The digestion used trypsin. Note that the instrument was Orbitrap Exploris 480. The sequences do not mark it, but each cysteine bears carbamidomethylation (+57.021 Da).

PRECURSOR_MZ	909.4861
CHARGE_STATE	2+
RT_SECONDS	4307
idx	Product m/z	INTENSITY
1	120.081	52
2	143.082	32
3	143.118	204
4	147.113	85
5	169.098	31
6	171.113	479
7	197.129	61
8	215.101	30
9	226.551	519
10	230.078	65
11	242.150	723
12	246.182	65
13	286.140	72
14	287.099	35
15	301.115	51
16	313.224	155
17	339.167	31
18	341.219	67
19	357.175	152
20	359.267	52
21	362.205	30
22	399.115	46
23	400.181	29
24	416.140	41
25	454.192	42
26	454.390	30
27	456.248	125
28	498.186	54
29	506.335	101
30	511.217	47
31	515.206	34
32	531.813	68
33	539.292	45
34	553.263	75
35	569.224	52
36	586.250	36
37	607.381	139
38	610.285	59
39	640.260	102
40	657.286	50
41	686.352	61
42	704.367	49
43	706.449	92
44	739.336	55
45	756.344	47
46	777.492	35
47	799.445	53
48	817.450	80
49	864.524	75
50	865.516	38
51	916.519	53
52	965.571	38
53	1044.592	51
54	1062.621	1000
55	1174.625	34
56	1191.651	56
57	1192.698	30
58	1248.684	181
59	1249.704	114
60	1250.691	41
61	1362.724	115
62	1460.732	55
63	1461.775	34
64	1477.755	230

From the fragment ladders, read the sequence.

The uncharged mass of the precursor at m/z 909.4861 (2+) is 1816.958 Da.

In the y series, reading runs from the C-terminus and begins at water plus a proton (19.018):
y1 147.113: +128.095 = K
y2 246.182: +99.069 = V
y3 359.267: +113.085 = L/I
y4 506.335: +147.068 = F
y5 607.381: +101.046 = T
y6 706.449: +99.068 = V
y7 777.492: +71.043 = A
y8 864.524: +87.032 = S
y9 965.571: +101.047 = T
y10 1062.621: +97.050 = P
y11 1191.651: +129.030 = E
y12 1248.684: +57.033 = G
y13 1362.724: +114.040 = N
y14 1477.755: +115.031 = D
The last y ion falls 340.21 short of MH+, which corresponds to a stretch that the mass alone does not identify

b ladder from the N-terminus, baseline proton = 1.007:
b2 171.113: +170.106 = perhaps A + V, or G + L/I (order unknown)
b3 242.150: +71.037 = A
b4 341.219: +99.069 = V
b5 456.248: +115.029 = D
b 756.344: +300.096 = a stretch that the mass alone does not identify

Putting the steps together: [170.106]AVDNGEPTSAVTFLVK. This is not a full sequence. L = Leu or Ile.

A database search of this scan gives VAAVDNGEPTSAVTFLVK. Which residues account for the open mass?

170.106 = VA (calculated 170.106)
Peptide mass: 1816.957 Da (calculated).

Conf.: confident
Peaks accounted for:
* 120.081 = imm F
* 143.082 = internal AA
* 143.118 = a2
* 147.113 = y1
* 171.113 = b2
* 215.101 = internal VD
* 230.078 = internal DN
* 242.150 = b3
* 246.182 = y2
* 286.140 = internal AVD
* 287.099 = internal DNG
* 301.115 = internal NGE
* 313.224 = a4
* 341.219 = b4
* 357.175 = internal AAVD
* 359.267 = y3
* 362.205 = internal TFL
* 400.181 = internal AVDN
* 416.140 = internal DNGE
* 456.248 = b5
* 506.335 = y4
* 531.813 = y10(2+)
* 553.263 = b6-NH3
* 607.381 = y5
* 610.285 = b7-NH3
* 706.449 = y6
* 739.336 = b8-NH3
* 756.344 = b8
* 777.492 = y7
* 864.524 = y8
* 965.571 = y9
* 1062.621 = y10
* 1174.625 = y11-NH3
* 1191.651 = y11
* 1248.684 = y12
* 1362.724 = y13
* 1460.732 = y14-NH3
* 1477.755 = y14